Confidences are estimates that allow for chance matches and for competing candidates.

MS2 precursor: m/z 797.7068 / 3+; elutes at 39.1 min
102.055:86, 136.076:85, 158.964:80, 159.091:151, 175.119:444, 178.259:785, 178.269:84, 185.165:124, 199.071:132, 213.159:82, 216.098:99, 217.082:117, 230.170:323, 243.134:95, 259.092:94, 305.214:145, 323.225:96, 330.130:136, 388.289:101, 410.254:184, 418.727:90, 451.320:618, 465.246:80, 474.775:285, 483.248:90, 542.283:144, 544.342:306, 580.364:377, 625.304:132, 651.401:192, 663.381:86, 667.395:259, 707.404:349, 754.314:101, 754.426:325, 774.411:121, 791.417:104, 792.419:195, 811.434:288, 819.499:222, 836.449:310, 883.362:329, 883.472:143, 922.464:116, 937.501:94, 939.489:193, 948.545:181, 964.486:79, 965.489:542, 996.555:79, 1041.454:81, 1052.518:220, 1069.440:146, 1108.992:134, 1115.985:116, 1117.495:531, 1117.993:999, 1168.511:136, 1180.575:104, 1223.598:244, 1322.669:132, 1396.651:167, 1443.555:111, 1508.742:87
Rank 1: (tmtpro)-C(cam)C(cam)EEWVC(cam)DEPK(tmtpro)DR
Conf.: near certain, 99%
Lower-ranked matches: n/a
Mods: a TMTpro tag on the N-terminus, carbamidomethylation on C1, carbamidomethylation on C2, carbamidomethylation on C7 and a TMTpro tag on K11
Molecular formula: C87[13C]14H157N23[15N]4O33S3
Calculated mass: 2390.0950 Da
Mass error: +1.5 ppm
Share of listed intensity explained: 24%
Source protein: CCN family member 2 (Ccn2, P29268)
Position in protein: 159-171
Organism: Mus musculus
Order taken from the database: C2-E3, C7-D8, P10-D12
Annotation: 102.06 immonium E; 159.09 immonium W; 175.12 y(1); 305.21 tag ion; 410.25 y(4) 2+; 465.25 b(1); 474.78 y(5) 2+; 754.31 b(3); 819.50 y(4); 883.36 b(4); 948.55 y(5); 1069.44 b(5); 1108.99 b(12) 2+; 1168.51 b(6); 1223.60 y(7); 1322.67 y(8); 1443.56 b(8); 1508.74 y(9)

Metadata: The material is from Mus musculus. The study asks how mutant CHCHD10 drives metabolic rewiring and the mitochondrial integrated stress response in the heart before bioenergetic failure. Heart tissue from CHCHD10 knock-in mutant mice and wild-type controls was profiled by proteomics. Conditions of this sample: material: heart. Enzyme used for proteolysis: trypsin. Measured on Orbitrap Fusion Lumos (HCD).